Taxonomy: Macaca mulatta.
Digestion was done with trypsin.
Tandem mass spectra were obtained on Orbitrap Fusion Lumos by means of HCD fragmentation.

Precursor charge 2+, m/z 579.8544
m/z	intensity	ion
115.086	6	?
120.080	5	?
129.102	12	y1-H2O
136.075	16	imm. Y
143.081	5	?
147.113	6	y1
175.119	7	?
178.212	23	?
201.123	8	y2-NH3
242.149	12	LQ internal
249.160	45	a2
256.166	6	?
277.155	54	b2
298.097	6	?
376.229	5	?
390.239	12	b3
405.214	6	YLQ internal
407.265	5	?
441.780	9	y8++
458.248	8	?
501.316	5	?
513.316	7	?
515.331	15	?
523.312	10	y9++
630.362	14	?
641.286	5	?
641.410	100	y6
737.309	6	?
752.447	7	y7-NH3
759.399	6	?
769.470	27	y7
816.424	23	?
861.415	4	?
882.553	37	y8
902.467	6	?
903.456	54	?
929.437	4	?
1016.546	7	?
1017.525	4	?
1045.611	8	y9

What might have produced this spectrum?
IYLQPGRLAK
Est. probability: 99%

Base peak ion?
The ion y6 accounts for m/z 641.410: the last 6 residues (PGRLAK), charge 1+.

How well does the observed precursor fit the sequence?
The calculated m/z comes out at 579.8533, for an error of +1.9 ppm.